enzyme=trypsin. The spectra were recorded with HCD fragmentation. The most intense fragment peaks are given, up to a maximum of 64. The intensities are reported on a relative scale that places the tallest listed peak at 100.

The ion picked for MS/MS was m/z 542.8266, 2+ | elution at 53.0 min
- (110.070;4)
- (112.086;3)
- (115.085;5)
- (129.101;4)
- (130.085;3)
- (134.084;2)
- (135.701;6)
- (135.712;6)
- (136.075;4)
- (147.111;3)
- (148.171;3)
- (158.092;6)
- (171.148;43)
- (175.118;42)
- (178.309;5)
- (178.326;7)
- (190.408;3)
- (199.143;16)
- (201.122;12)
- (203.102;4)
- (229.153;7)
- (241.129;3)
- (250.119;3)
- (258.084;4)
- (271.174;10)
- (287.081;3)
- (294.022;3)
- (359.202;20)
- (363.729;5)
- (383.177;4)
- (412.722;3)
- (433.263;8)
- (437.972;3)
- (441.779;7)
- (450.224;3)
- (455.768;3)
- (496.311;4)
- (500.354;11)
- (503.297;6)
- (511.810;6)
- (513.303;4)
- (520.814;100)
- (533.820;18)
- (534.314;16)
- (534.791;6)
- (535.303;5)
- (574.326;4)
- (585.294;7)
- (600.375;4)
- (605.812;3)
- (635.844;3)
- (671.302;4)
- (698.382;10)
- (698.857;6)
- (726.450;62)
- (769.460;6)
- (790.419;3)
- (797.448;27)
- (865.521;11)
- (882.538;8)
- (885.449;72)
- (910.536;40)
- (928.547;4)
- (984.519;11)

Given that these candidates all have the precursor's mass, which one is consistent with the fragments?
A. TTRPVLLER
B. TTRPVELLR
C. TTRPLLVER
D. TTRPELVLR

D. Totals of matched b and y ions: 9 for A, 10 for B, 9 for C and 13 for D.

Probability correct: 0.99
Ion assignments: 175.118 [y(1)] | 500.354 [y(4)] | 726.450 [y(6)] | 363.729 [y(6)^2] | 882.538 [y(7)] | 441.779 [y(7)^2] | 203.102 [b(2)] | 359.202 [b(3)] | 585.294 [b(5)] | 698.382 [b(6)] | 797.448 [b(7)] | 910.536 [b(8)] | 455.768 [b(8)^2] | 158.092 [y(1)-NH3] | 271.174 [y(2)-NH3] | 865.521 [y(7)-NH3] | 433.263 [y(7)-NH3^2] | 769.460 [a(7)] | 533.820 [parent-H2O^2] | 534.314 [parent-NH3^2] | 112.086 [immonium R-NH3]